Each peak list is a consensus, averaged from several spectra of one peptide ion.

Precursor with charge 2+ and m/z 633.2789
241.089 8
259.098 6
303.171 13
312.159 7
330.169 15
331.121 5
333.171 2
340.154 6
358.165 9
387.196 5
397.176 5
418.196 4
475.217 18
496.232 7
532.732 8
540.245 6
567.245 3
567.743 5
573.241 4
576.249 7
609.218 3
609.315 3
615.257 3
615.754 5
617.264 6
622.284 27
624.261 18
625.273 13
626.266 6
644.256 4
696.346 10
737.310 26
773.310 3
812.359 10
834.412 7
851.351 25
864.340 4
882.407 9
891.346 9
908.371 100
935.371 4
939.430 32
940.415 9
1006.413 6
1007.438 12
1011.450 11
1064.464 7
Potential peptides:
1) GGSGVGNDFGDQR, probability 99%
PTMs: none
Calculated mass: 1264.5432 Da
Share of listed intensity explained: 66%
Cleavages seen: 10 of 12
Peaks accounted for:
- b4-H2O, 241.089
- b4, 259.098
- y2, 303.171
- a5, 330.169
- b5-H2O, 340.154
- b5, 358.165
- b6-H2O, 397.176
- y3, 418.196
- y4, 475.217
- y10 2+, 532.732
- y11-H2O 2+, 567.245
- y11-NH3 2+, 567.743
- y11 2+, 576.249
- y5, 622.284
- precursor-H2O 2+, 624.261
- b8, 644.256
- y6, 737.310
- b9-H2O, 773.310
- y7, 851.351
- y8-NH3, 891.346
- y8, 908.371
- y9, 1007.438
- y10, 1064.464

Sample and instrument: The material is from Zea mays. Peptide fragmentation: CID.